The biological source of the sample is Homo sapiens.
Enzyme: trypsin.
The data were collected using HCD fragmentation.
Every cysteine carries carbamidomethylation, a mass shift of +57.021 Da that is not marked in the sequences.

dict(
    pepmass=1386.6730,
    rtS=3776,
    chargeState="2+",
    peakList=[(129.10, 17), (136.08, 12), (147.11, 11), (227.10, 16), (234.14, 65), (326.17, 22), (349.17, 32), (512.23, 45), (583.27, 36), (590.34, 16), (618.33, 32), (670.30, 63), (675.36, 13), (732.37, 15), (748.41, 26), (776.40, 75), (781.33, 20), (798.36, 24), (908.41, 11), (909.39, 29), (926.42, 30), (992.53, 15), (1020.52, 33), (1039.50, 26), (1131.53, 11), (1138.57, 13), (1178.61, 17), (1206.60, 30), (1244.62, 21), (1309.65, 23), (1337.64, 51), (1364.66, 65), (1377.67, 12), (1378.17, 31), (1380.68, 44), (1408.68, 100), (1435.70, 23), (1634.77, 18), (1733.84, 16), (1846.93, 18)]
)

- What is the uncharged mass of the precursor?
  Multiplying (m/z − 1.00728) by 2 gives a neutral mass of 2771.331 Da.

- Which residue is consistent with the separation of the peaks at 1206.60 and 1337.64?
  A difference of 131.04 is observed; it matches methionine (M), residue mass 131.04.

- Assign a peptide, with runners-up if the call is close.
  * RNTFVGTPFWMAPEVIQQSAYDSK (prob. 99%)

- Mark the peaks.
  129.10 y_1-18; 136.08 Imm-Y; 147.11 y_1; 227.10 internal-PE; 234.14 y_2; 326.17 internal-PEV; 349.17 y_3; 512.23 y_4; 583.27 y_5; 590.34 a_5; 618.33 b_5; 670.30 y_6; 675.36 b_6; 748.41 a_7; 776.40 b_7; 781.33 y_7-17; 798.36 y_7; 908.41 y_8-18; 909.39 y_8-17; 926.42 y_8; 992.53 a_9; 1020.52 b_9; 1039.50 y_9; 1138.57 y_10; 1178.61 a_10; 1206.60 b_10; 1309.65 a_11; 1337.64 b_11; 1364.66 y_12; 1377.67 precursor-18^2; 1378.17 precursor-17^2; 1380.68 a_12; 1408.68 b_12; 1435.70 y_13; 1634.77 b_14; 1733.84 b_15; 1846.93 b_16

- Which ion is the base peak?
  m/z 1408.68 represents b_12, namely the first 12 residues (RNTFVGTPFWMA), charge 1+.

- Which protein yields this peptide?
  Serine/threonine-protein kinase 26 (STK26, Q9P289), residues 176 to 199.

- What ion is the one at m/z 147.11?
  The peak at m/z 147.11 belongs to y_1, i.e. the last residue (K), charge 1+.

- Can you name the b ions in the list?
  b5, b6, b7, b9, b10, b11, b12, b14, b15 and b16.